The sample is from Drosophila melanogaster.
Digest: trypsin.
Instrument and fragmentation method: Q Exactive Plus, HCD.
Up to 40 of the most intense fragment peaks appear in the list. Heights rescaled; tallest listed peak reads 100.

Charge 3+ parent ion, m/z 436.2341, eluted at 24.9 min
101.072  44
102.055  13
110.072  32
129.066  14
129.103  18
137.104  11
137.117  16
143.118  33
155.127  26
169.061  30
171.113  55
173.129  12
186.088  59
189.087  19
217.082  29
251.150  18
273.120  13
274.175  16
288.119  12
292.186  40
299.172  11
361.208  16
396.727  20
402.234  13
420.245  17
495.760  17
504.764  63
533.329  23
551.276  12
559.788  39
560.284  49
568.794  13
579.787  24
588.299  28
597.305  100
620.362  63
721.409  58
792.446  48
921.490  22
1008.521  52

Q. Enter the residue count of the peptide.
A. 12 residues in total.

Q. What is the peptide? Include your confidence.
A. LGQSEATSLQHK(+8.01)
Conf.: 99%

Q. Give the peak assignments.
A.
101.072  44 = immonium Q
102.055  13 = immonium E
110.072  32 = immonium H
129.066  14 = none
129.103  18 = none
137.104  11 = none
137.117  16 = y1-H2O
143.118  33 = a2
155.127  26 = y1
169.061  30 = none
171.113  55 = b2
173.129  12 = none
186.088  59 = int(GQ)
189.087  19 = int(TS)
217.082  29 = int(SE)
251.150  18 = none
273.120  13 = int(GQS)
274.175  16 = y2-H2O
288.119  12 = int(SEA)
292.186  40 = y2
299.172  11 = b3
361.208  16 = y6++
396.727  20 = y7++
402.234  13 = y3-H2O
420.245  17 = y3
495.760  17 = y9-H2O++
504.764  63 = y9++
533.329  23 = y4
551.276  12 = none
559.788  39 = y10-H2O++
560.284  49 = y10-NH3++
568.794  13 = y10++
579.787  24 = none
588.299  28 = y11-H2O++
597.305  100 = y11++
620.362  63 = y5
721.409  58 = y6
792.446  48 = y7
921.490  22 = y8
1008.521  52 = y9

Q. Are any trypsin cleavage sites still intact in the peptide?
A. It has none.

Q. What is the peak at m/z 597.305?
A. You are looking at y11++ at m/z 597.305, which corresponds to the last 11 residues (GQSEATSLQHK), charge 2+.

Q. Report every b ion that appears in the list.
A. b2 and b3.